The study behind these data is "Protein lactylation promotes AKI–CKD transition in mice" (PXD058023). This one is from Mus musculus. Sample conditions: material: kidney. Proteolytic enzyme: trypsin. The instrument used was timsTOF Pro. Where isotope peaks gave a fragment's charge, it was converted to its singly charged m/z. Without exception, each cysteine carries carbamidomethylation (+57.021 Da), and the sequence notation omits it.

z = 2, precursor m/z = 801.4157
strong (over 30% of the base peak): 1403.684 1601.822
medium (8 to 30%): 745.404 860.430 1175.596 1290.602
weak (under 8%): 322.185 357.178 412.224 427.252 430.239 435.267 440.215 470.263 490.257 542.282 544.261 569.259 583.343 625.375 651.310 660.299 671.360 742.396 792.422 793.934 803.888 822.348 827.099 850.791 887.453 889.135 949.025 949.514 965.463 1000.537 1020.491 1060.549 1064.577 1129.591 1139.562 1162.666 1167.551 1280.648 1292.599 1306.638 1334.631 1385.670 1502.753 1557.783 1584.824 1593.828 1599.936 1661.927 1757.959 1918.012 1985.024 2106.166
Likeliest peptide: VVLDDK[+72.0211]DYFLFR
Chance of being right: 0.75
Alternatives: other (0.25)
Precursor neutral mass: 1600.817 Da
Ion assignments: p (1601.822), y10 (1403.684), y9 (1290.602), y6 (860.430), y5 (745.404), y11 (1502.753), y7 (1060.549), b6 (742.396), y10-H2O (1385.670), y3 (435.267), y2 (322.185), b9 (1167.551), a9 (1139.562), b4 (427.252), b5 (542.282), p-H2O++ (792.422), b10 (1280.648), b8 (1020.491), int(LDDK[+72.0211]) (544.261)